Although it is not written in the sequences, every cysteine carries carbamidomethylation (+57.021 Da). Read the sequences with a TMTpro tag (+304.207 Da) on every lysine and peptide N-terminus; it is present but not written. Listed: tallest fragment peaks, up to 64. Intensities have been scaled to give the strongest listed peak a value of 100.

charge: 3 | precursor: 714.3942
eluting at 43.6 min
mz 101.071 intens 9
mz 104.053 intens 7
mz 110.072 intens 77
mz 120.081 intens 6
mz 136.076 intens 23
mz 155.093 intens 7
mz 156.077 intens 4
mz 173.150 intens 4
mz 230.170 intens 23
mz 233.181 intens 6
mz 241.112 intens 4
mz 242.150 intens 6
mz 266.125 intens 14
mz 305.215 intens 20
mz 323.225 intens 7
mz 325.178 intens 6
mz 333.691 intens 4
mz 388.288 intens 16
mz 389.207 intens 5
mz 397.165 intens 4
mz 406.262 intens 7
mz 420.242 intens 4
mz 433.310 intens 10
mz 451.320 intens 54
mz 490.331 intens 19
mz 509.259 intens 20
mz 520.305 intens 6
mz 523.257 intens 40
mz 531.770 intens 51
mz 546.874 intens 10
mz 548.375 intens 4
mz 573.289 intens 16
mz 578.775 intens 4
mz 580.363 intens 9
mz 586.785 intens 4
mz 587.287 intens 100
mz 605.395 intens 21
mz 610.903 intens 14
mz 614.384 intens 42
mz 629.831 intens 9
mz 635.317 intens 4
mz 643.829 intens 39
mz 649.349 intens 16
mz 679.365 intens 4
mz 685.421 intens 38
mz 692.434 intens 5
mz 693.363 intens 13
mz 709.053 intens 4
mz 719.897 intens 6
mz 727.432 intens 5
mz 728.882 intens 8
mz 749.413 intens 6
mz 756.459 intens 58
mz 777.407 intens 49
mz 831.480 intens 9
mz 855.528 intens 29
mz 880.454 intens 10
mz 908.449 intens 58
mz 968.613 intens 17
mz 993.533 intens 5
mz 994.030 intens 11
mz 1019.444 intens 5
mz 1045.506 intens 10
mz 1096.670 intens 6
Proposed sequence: TNEQMHQLVAAYK (99%)
Modifications: only the fixed ones
Formula: C82[13C]14H155N21[15N]4O27S
Calculated monoisotopic mass: 2140.1596 Da
Error: +0.5 ppm
Cleavages seen: 12 of 12
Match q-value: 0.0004
Taxon: Homo sapiens
Peak labels:
- 587.287: b7²⁺
- 110.072: H immonium
- 908.449: b5
- 756.459: y4
- 451.320: y1
- 777.407: b4
- 614.384: y2
- 523.257: b6²⁺
- 643.829: b8²⁺
- 685.421: y3
- 855.528: y5
- 136.076: Y immonium
- 305.215: whole tag
- 968.613: y6
- 649.349: b3
- 266.125: internal HQ
- 693.363: b9²⁺
- 433.310: y1-H2O
- 1045.506: b6
- 880.454: a5
- 101.071: Q immonium
- 728.882: b10²⁺
- 104.053: M immonium
- 406.262: b1
- 520.305: b2
- 1096.670: y7
- 749.413: a4
- 242.150: internal QL
- 578.775: b7-NH3²⁺
- 635.317: b8-NH3²⁺
- 397.165: internal QMH

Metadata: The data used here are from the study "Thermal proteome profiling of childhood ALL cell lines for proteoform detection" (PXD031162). The origin of the sample is Homo sapiens. The protease here was trypsin. The peptide ions were fragmented by HCD; the mass spectrometer was Q Exactive HF.